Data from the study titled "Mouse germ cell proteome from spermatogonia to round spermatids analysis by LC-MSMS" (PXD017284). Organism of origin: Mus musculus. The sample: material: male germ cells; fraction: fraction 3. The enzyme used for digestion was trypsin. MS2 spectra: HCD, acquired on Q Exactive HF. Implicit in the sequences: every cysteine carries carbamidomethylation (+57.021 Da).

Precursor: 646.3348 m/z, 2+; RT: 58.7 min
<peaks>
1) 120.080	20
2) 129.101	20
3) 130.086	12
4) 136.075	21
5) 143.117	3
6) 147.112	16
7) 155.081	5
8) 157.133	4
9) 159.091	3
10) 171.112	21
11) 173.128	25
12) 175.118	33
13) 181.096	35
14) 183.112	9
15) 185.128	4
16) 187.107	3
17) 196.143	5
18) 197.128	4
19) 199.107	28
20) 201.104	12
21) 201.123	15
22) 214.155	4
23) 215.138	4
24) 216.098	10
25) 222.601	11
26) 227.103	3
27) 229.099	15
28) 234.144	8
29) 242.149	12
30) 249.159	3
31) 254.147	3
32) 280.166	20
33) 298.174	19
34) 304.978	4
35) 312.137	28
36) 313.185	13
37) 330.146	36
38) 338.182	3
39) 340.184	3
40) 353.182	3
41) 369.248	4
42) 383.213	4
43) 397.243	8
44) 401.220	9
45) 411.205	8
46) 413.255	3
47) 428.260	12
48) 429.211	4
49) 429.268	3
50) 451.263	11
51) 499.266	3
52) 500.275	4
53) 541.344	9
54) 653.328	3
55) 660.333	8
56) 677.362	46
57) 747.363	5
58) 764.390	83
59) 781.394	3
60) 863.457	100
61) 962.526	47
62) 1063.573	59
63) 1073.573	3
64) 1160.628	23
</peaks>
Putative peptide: MPTVVSPELYR (99%)
Elemental formula: C58H94N14O17S
Calculated mass: 1290.6642 Da
Matched intensity: 77%
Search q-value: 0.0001
Protein match: 1-phosphatidylinositol 3-phosphate 5-kinase (Pikfyve, Q9Z1T6)
Order not shown by the fragments: P7-E8
Fragment annotation:
<peaks>
1) 120.080	20 [none]
2) 129.101	20 [none]
3) 130.086	12 [none]
4) 136.075	21 [immonium Y]
5) 143.117	3 [none]
6) 147.112	16 [none]
7) 155.081	5 [none]
8) 157.133	4 [none]
9) 159.091	3 [none]
10) 171.112	21 [int(PT-CO)]
11) 173.128	25 [int(TV-CO)]
12) 175.118	33 [y1]
13) 181.096	35 [int(PT-H2O)]
14) 183.112	9 [int(TV-H2O)]
15) 185.128	4 [none]
16) 187.107	3 [int(VS)]
17) 196.143	5 [none]
18) 197.128	4 [none]
19) 199.107	28 [int(PT)]
20) 201.104	12 [a2]
21) 201.123	15 [int(TV)]
22) 214.155	4 [none]
23) 215.138	4 [none]
24) 216.098	10 [none]
25) 222.601	11 [none]
26) 227.103	3 [int(PE)]
27) 229.099	15 [b2]
28) 234.144	8 [none]
29) 242.149	12 [none]
30) 249.159	3 [none]
31) 254.147	3 [none]
32) 280.166	20 [int(PTV-H2O)]
33) 298.174	19 [int(PTV)]
34) 304.978	4 [none]
35) 312.137	28 [b3-H2O]
36) 313.185	13 [none]
37) 330.146	36 [b3]
38) 338.182	3 [y2]
39) 340.184	3 [int(PEL)]
40) 353.182	3 [none]
41) 369.248	4 [none]
42) 383.213	4 [none]
43) 397.243	8 [int(PTVV)]
44) 401.220	9 [a4]
45) 411.205	8 [b4-H2O]
46) 413.255	3 [none]
47) 428.260	12 [none]
48) 429.211	4 [b4]
49) 429.268	3 [none]
50) 451.263	11 [y3]
51) 499.266	3 [none]
52) 500.275	4 [none]
53) 541.344	9 [none]
54) 653.328	3 [none]
55) 660.333	8 [y5-NH3]
56) 677.362	46 [y5]
57) 747.363	5 [y6-NH3]
58) 764.390	83 [y6]
59) 781.394	3 [none]
60) 863.457	100 [y7]
61) 962.526	47 [y8]
62) 1063.573	59 [y9]
63) 1073.573	3 [none]
64) 1160.628	23 [y10]
</peaks>